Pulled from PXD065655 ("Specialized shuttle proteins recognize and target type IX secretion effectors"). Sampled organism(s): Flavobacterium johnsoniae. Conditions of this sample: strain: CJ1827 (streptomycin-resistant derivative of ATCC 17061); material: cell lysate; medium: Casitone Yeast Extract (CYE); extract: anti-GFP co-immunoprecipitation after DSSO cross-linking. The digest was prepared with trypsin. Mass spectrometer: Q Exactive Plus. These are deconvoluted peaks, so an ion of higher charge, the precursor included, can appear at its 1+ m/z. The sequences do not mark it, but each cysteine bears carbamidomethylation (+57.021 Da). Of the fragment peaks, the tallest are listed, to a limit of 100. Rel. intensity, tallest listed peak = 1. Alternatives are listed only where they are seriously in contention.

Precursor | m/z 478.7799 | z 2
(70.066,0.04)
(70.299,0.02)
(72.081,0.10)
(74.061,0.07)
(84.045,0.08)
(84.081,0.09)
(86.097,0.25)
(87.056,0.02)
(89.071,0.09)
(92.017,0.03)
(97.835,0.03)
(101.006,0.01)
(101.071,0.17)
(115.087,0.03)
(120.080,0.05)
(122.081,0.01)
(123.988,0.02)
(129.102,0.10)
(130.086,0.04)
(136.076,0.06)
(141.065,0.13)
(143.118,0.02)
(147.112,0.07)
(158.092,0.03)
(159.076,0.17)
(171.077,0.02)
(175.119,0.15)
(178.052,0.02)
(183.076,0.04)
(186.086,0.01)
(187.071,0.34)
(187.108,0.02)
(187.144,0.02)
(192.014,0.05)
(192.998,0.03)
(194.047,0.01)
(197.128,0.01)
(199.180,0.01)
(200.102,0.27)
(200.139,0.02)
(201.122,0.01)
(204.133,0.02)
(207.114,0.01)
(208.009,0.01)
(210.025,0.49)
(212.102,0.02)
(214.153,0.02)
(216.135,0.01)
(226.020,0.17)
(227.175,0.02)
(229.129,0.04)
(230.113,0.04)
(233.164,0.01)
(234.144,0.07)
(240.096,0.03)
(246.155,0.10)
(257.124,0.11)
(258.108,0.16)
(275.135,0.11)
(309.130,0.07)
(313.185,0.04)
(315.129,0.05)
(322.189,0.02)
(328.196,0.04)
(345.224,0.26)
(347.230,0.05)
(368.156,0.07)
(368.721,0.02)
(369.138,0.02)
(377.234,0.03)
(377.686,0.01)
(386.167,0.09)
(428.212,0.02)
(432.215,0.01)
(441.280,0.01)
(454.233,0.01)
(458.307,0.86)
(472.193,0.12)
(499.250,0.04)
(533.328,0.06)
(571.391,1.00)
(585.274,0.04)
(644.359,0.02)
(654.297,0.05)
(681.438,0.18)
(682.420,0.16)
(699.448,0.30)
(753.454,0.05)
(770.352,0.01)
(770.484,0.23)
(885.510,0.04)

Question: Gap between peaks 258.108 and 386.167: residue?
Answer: Measured gap 128.059 versus residue mass 128.059: a match to glutamine (Q).

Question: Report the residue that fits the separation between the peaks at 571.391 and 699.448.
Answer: The distance between the peaks is 128.057, which fits the residue mass of glutamine (Q), 128.059.

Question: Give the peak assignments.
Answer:
* 175.119 = y1
* 246.155 = y2
* 345.224 = y3
* 458.307 = y4
* 571.391 = y5
* 699.448 = y6
* 770.484 = y7
* 885.510 = y8
* 187.071 = b2
* 258.108 = b3
* 386.167 = b4
* 499.250 = b5
* 158.092 = y1-17
* 229.129 = y2-17
* 328.196 = y3-17
* 441.280 = y4-17
* 682.420 = y6-17
* 753.454 = y7-17
* 377.234 = y7-17(2+)
* 240.096 = b3-18
* 368.156 = b4-18
* 369.138 = b4-17
* 159.076 = a2
* 230.113 = a3
* 199.180 = internal II-28
* 200.102 = internal AQ
* 227.175 = internal II
* 313.185 = internal AQI
* 315.129 = internal DAQ
* 428.212 = internal DAQI
* 72.081 = Imm-V
* 84.045 = Imm-Q-17
* 86.097 = Imm-L/I
* 101.071 = Imm-Q

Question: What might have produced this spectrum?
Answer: {"ADAQIIVAR": "99%"}

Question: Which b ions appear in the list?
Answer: b2, b3, b4 and b5.